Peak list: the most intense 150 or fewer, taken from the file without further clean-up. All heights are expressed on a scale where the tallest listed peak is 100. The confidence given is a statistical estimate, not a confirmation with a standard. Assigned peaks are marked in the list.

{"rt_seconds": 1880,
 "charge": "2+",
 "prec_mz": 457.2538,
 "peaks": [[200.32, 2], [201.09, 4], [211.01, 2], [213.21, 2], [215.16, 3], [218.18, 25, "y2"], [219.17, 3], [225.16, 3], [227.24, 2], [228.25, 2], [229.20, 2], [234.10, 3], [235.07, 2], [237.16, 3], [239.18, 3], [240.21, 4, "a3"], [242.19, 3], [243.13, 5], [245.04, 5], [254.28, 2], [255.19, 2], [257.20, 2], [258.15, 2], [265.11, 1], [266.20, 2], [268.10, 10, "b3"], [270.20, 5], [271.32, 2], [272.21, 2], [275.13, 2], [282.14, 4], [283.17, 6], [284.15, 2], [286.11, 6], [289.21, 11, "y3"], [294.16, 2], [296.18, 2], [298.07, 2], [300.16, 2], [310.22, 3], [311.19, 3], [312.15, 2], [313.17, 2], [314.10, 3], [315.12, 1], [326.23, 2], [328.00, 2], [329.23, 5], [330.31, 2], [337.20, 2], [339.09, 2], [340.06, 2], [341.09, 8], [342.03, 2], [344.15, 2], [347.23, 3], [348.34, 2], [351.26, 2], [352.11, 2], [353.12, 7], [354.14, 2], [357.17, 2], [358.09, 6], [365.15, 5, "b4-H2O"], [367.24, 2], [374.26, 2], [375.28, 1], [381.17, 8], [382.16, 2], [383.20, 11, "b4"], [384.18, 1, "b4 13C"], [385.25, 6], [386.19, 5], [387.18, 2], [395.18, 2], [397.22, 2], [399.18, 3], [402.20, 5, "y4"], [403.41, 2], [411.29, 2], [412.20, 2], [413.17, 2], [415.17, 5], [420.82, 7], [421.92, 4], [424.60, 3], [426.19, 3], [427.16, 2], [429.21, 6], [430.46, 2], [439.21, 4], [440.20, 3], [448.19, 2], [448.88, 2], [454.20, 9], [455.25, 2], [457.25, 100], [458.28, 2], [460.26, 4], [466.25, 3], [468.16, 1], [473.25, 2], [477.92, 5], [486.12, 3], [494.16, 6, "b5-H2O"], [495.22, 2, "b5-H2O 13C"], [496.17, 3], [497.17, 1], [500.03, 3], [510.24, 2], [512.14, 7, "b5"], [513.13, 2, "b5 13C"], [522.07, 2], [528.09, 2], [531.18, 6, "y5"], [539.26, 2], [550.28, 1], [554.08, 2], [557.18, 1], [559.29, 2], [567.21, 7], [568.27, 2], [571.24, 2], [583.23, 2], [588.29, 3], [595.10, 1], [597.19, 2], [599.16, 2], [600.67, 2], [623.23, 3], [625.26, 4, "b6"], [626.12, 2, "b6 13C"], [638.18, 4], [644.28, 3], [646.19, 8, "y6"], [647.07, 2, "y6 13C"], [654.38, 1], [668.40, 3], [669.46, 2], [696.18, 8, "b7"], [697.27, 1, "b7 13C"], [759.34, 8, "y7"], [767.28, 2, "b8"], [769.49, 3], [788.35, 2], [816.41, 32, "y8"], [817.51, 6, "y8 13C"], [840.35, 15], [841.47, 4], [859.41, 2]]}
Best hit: PGLDEIAAK
Match confidence: 0.99
Mods: none | Calculated monoisotopic mass: 912.4916 Da | Mass error: +1.5 ppm | Bonds covered: 8 of 8 | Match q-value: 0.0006 | Taxon: Bacillus subtilis | Measured neutral mass: 912.493 Da | Cleavage: one end was not made by the enzyme | Order not shown by the fragments: none

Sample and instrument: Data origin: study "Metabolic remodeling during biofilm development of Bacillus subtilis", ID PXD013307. Sample origin: Bacillus subtilis subsp. subtilis NCIB 3610 = ATCC 6051 = DSM 10. Recorded for this sample: strain: NCIB 3610; material: pellicle biofilm cells; time: 28 h. The peptides result from digestion with trypsin. Fragmentation by HCD. Fragments were measured at unit resolution, so match them within 0.5 m/z.